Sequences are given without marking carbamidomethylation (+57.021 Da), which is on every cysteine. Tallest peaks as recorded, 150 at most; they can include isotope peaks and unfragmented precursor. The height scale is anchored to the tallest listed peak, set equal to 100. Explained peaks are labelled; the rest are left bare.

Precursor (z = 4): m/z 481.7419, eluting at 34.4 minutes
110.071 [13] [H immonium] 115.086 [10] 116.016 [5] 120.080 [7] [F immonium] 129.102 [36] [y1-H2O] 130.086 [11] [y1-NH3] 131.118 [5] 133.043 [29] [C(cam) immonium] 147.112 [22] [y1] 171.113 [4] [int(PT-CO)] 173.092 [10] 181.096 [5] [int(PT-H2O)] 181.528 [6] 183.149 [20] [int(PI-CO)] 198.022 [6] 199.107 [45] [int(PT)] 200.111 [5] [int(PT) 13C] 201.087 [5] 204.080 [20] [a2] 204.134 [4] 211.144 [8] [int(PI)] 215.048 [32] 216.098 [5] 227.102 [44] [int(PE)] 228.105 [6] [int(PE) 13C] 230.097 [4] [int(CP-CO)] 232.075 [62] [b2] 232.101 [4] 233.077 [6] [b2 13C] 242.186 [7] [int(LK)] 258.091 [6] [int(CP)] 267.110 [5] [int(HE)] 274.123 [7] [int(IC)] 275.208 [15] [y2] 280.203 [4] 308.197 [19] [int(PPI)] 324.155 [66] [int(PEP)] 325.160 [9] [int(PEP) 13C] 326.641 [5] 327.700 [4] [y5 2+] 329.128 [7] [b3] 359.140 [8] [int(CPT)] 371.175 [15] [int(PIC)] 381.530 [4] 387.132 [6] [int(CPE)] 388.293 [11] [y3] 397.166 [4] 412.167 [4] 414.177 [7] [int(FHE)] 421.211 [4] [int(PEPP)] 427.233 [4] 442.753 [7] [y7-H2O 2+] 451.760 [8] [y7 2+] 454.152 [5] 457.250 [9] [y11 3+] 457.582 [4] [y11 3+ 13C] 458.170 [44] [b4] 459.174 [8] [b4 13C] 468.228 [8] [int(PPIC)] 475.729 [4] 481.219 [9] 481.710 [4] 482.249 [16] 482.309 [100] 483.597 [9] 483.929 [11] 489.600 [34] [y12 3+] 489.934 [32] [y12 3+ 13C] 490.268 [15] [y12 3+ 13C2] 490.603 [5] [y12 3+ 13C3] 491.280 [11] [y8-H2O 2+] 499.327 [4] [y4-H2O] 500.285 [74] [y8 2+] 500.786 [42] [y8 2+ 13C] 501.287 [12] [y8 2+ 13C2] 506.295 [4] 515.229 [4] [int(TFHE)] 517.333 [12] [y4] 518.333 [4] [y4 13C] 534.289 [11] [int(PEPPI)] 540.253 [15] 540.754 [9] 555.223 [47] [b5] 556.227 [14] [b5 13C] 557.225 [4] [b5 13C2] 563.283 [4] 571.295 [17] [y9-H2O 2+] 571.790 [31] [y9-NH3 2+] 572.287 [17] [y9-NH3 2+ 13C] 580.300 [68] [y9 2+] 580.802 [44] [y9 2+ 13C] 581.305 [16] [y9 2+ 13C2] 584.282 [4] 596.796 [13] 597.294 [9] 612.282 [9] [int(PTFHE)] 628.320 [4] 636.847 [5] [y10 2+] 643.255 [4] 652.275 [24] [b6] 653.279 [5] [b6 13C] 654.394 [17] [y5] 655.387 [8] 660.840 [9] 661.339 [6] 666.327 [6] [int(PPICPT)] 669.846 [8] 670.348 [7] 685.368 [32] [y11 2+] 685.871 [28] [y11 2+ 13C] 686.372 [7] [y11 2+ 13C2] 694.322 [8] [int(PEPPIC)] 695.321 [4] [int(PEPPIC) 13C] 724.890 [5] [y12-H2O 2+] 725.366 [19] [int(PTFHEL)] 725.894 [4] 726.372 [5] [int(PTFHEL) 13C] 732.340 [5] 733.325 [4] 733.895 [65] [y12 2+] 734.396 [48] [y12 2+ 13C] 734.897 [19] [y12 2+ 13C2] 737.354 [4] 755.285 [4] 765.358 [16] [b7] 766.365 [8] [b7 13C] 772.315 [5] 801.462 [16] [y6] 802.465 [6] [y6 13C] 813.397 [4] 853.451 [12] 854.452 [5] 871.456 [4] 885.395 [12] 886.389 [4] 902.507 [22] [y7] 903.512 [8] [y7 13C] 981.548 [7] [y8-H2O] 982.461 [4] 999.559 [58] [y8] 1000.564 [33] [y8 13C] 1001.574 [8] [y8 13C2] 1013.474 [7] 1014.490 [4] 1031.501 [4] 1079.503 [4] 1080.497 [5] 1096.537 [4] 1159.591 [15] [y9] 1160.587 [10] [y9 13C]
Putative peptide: ACPEPPICPTFHELKK - 99%
PTMs: only the fixed ones
Elemental formula: C86H134N22O24S2
Precursor error: +0.1 ppm
Share of listed intensity explained: 78%
Bonds covered: 14 of 15
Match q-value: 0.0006
Neutral mass: 1922.938 Da
Residues the ladder does not order: A1-C2

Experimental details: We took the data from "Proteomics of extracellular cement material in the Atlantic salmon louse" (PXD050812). Source organism: Lepeophtheirus salmonis. Sample details: material: cement (egg string material); time: adult female; extract: SDS-PAGE gel band at 100 kDa. The digestion used trypsin. Spectra were recorded on Orbitrap Eclipse using HCD fragmentation.